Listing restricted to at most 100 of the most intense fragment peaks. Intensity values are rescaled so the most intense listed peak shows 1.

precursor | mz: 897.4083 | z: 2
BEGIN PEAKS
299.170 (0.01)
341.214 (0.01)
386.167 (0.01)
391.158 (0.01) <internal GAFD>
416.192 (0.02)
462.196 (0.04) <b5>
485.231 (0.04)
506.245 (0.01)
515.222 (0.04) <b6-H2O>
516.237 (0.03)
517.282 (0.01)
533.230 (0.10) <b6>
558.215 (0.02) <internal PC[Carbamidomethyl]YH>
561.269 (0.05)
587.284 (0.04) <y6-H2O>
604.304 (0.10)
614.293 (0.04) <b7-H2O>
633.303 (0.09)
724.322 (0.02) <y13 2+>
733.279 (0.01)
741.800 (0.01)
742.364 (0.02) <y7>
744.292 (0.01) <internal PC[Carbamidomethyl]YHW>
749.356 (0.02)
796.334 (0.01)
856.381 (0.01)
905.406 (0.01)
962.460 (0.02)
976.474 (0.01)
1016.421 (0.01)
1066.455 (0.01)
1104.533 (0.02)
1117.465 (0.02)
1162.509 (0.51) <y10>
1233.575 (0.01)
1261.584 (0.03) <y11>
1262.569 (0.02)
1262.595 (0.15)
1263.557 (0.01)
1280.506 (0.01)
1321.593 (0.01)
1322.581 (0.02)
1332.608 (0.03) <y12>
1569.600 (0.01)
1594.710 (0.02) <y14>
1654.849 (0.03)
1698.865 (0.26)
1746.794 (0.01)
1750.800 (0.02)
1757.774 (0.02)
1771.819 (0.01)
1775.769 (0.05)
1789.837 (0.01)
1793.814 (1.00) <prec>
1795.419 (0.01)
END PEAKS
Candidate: AGAFDAVPC[Carbamidomethyl]YHWSAGGK
Chance of being right: 90%
Other contenders: nothing close
Mods: carbamidomethylation on C9; Elemental formula: C81H112N22O23S; Calculated mass: 1792.7991 Da; Bonds covered: 6 of 16; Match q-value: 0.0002; Precursor neutral mass: 1792.802 Da; Order not fixed by the main ion series: A1-A3, P8-Y10, H11-K17

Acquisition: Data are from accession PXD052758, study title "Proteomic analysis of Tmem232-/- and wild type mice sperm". Organism of origin: Mus musculus. Sample details: material: sperm from caudal epididymis; time: 8 weeks old; multiplexed genotypes: Tmem232 knockout and wild type. Proteins were cut into peptides with trypsin. Spectrometer: timsTOF Pro. Multiply charged fragments may be listed at their singly charged m/z, since the data were charge-deconvoluted.